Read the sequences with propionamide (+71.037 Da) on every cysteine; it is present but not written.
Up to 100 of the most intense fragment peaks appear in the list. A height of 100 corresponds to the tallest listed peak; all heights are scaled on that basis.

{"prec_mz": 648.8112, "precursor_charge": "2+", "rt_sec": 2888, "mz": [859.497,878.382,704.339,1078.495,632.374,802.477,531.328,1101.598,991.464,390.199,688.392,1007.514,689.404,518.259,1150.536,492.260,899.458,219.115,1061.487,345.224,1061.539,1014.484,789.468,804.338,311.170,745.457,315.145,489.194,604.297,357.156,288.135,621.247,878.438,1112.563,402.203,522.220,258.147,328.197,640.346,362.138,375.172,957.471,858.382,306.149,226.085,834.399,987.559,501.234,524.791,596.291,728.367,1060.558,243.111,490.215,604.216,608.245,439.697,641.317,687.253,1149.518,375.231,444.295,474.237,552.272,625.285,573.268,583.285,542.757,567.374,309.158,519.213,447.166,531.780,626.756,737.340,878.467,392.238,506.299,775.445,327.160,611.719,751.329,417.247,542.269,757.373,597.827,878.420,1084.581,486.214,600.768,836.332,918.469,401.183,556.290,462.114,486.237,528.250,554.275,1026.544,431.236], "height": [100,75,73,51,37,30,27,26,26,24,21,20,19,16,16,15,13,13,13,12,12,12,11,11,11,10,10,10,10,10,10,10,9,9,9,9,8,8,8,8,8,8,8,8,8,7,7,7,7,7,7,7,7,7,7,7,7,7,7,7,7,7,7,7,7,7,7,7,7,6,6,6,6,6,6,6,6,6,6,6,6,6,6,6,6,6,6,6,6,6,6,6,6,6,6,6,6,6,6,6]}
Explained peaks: 390.199 -> y3 | 518.259 -> y4 | 704.339 -> y5 | 878.382 -> y6 | 439.697 -> y6^2 | 991.464 -> y7 | 1078.495 -> y8 | 1149.518 -> y9 | 219.115 -> b2 | 306.149 -> b3 | 258.147 -> y2-17 | 501.234 -> y4-17 | 1061.487 -> y8-17 | 288.135 -> b3-18 | 375.172 -> int(SLC) | 489.194 -> int(CWQ)
Top hit: FASLCWQDQK [0.99]
Mods: only the fixed ones
Elemental formula: C58H85N15O17S
Theoretical neutral mass: 1295.5969 Da
Precursor error: +8.5 ppm
Matched intensity: 29%
Protein match: Auxilin (DNAJC6, O75061)
Precursor neutral mass: 1295.608 Da

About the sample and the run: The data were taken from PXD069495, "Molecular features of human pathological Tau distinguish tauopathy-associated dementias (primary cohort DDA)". The sample is from Homo sapiens. The sample: material: cerebral cortex; clinical group: chronic traumatic encephalopathy; extract: sarkosyl-insoluble fraction. The protein sample was treated with trypsin for digestion. These spectra were measured on timsTOF Pro.